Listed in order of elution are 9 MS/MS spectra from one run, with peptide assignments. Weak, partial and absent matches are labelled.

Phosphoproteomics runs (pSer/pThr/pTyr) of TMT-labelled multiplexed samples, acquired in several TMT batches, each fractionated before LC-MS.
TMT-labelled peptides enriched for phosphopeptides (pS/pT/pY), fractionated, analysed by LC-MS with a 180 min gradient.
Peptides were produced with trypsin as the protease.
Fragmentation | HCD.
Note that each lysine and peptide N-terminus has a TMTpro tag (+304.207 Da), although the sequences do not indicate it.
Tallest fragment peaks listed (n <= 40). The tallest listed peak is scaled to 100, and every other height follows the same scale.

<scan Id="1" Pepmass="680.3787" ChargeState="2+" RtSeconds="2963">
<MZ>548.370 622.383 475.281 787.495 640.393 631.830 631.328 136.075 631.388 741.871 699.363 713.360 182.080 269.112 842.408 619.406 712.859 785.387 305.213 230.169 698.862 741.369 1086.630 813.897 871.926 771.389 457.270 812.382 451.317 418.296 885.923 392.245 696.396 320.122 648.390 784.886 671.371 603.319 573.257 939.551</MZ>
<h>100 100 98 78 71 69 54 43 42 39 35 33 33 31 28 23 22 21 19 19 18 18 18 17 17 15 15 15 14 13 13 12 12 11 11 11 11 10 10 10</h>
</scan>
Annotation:
ion	m/z
y1	451.317
y2	548.370
y3	619.406
y5	787.495
b1	392.245
b2	573.257
b5	812.382
b2-98	475.281
precursor-98^2+	631.388
precursor-18^2+	671.371
whole tag	305.213
First choice: ST(ph)PAAPK (high, 98%)
Mass error: -2.0 ppm
Intensity explained: 34%
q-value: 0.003

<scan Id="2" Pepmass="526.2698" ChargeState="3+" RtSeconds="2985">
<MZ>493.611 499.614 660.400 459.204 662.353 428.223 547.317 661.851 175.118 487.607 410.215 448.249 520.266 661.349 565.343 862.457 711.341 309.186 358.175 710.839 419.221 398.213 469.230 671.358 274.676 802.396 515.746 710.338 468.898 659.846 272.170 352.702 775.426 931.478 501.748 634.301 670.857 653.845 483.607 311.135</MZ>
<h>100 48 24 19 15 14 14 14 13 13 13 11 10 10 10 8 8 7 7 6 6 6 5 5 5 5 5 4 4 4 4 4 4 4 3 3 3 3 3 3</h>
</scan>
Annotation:
ion	m/z
y1	175.118
y4	448.249
y5	547.317
y6	660.400
y7	775.426
y8	862.457
b2^2+	274.676
b3^2+	358.175
b5^2+	459.204
b6^2+	515.746
y9-98	931.478
b3-98^2+	309.186
b4-98^2+	352.702
b5-98^2+	410.215
precursor-98^3+	493.611
precursor-18^3+	520.266
First choice: SRS(ph)SDIVSSVR (fairly high, 90%) / S(ph)RSSDIVSSVR (very low, 10%)
Mass error: -4.2 ppm
Intensity explained: 55%
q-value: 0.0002

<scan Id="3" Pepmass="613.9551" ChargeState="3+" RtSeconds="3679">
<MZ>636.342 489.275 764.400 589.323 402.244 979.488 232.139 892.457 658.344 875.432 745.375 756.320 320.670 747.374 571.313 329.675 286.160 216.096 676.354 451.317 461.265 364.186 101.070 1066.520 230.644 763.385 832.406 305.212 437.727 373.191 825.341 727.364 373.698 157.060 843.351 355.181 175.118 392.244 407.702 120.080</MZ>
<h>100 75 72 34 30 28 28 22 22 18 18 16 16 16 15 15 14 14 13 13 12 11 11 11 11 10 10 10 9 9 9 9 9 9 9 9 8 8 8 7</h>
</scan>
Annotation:
ion	m/z
y1	175.118
y2	232.139
y4	402.244
y5	489.275
y6	636.342
y7	764.400
y8	892.457
y9	979.488
y10	1066.520
b1	392.244
y7-17	747.374
y7-18^2+	373.698
y8-17	875.432
y8-18^2+	437.727
b2-98	461.265
b3-98	589.323
b4-98	676.354
b4-18	756.320
b5-98	763.385
b5-18	843.351
int. QS	216.096
imm Q	101.070
imm F	120.080
whole tag	305.212
First choice: SS(ph)QSSSQQFSGIGR (fairly high, 95%)
Mass error: -2.7 ppm
Intensity explained: 74%
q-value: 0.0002

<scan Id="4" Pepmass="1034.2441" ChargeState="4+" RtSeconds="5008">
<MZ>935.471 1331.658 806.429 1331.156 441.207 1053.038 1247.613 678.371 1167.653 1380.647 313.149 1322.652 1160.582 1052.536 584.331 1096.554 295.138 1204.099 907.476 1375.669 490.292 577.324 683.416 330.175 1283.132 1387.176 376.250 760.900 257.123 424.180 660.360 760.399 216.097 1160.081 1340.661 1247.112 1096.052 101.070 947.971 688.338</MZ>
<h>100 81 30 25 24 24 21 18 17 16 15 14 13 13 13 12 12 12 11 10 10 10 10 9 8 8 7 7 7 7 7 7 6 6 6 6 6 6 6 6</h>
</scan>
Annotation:
ion	m/z
y7	683.416
y12	1167.653
y12^2+	584.331
b1	376.250
b2	490.292
b3	577.324
b4	678.371
b5	806.429
b6	935.471
b9	1247.613
b10	1375.669
y16-98^2+	760.399
y22-98^2+	1052.536
y23-98^2+	1096.052
y25-98^2+	1160.081
y27-98^2+	1247.112
y29-98^2+	1331.156
b4-18	660.360
a6	907.476
int. SQ	216.097
int. QQ	257.123
int. PSQ-18	295.138
int. PSQ	313.149
int. PSQQ	441.207
imm Q	101.070
y16-98^2+ 13C	760.900
y22-98^2+ 13C	1053.038
y23-98^2+ 13C	1096.554
y25-98^2+ 13C	1160.582
First choice: ANSTQEPSQQPASSGASPLSASEGPES(ph)PGSSRPAVAGLR (fairly high, 85%)
Mass error: -3.6 ppm
Intensity explained: 73%
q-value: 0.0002

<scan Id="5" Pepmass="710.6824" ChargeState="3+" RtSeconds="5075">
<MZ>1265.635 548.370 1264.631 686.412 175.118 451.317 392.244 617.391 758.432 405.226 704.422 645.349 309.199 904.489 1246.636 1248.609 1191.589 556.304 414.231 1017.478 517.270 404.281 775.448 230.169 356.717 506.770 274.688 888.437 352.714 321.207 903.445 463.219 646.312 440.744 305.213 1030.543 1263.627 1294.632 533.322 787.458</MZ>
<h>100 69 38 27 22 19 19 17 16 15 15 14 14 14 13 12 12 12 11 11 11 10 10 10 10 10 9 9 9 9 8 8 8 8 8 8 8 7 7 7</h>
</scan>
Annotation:
ion	m/z
y1	451.317
y2	548.370
y2^2+	274.688
y5	903.445
b1	392.244
y3-98	617.391
y3-98^2+	309.199
y4-98	704.422
y4-98^2+	352.714
b4-98	645.349
b5-98	758.432
b8-98	1030.543
whole tag	305.213
First choice: SPSS(ph)LSANVTSS(ph)PK (low, 45%) / SPS(ph)SLSANVTSS(ph)PK (very low, 35%) / SPSSLS(ph)ANVTSS(ph)PK (very low, 10%)

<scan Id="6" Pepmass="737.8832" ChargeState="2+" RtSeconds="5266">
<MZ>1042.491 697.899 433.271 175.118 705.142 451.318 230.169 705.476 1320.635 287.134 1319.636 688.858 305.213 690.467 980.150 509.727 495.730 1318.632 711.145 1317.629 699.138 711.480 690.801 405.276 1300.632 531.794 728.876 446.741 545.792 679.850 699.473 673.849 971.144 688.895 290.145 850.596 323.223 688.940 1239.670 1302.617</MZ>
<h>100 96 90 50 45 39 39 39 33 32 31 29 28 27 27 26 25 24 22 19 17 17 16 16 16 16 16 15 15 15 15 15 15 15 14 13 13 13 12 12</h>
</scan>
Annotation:
ion	m/z
y1	175.118
y2	290.145
y8	1042.491
b1	433.271
b8	1300.632
a1	405.276
precursor-98^2+	688.895
precursor-18^2+	728.876
whole tag	305.213
First choice: QPVY(ph)TLVDR (very low, 35%)

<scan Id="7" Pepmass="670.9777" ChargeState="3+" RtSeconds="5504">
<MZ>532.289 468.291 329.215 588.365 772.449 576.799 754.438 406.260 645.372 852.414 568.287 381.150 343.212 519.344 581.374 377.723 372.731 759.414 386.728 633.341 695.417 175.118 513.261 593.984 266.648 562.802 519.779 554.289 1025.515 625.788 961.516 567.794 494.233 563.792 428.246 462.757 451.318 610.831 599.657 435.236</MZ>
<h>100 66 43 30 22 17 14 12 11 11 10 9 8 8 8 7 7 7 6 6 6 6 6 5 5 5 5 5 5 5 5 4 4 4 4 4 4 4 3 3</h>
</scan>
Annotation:
ion	m/z
y1	175.118
y3	435.236
y4	532.289
y4^2+	266.648
y5	645.372
y6	759.414
b1	406.260
b2	519.344
y4-64	468.291
y5-64	581.374
y6-64	695.417
b3-98	588.365
b5-98	772.449
b5-18	852.414
First choice: TIS(ph)PSTS(ph)NNIPLM(ox)R (medium, 80%) / TIS(ph)PST(ph)SNNIPLM(ox)R (very low, 15%)

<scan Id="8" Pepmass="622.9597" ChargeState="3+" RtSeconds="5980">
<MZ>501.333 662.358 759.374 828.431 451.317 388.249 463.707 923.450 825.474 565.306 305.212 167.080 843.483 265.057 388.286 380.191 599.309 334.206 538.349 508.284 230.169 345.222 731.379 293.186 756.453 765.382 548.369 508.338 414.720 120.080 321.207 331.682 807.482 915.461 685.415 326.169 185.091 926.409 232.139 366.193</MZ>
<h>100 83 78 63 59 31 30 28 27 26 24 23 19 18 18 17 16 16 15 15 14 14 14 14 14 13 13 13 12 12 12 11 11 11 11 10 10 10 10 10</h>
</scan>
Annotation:
ion	m/z
y2	232.139
y3	345.222
y4	508.284
y5	565.306
y6	662.358
y6^2+	331.682
y8	926.409
y8^2+	463.707
b2	599.309
y7-98	731.379
y7-98^2+	366.193
y8-98	828.431
y8-98^2+	414.720
y9-98	915.461
b2-98	501.333
b4-98	685.415
b4-18	765.382
b5-98	756.453
b6-98	843.483
b6-18	923.450
int. PS-18	167.080
int. PS	185.091
int. PS(ph)	265.057
whole tag	305.212
First choice: T(ph)LPSASPS(ph)PGYLGR (high, 99%)
Mass error: -4.2 ppm
Intensity explained: 62%
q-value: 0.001

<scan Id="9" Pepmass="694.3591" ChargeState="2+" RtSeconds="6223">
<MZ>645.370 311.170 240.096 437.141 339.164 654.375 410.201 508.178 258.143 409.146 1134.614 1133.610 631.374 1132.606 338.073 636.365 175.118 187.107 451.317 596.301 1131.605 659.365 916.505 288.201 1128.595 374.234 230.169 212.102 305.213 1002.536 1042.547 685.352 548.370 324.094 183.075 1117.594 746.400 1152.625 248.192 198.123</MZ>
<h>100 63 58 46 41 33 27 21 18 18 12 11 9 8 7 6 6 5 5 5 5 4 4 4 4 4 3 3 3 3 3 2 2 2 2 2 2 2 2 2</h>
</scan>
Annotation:
ion	m/z
y1	175.118
y2	288.201
y5	659.365
y6	746.400
y8	916.505
b4-98	631.374
b7-98	1002.536
precursor-98^2+	645.370
precursor-18^2+	685.352
int. GLS	258.143
whole tag	305.213
First choice: S(ph)GLSLEELR (fairly high, 85%)
Mass error: -3.2 ppm
Intensity explained: 28%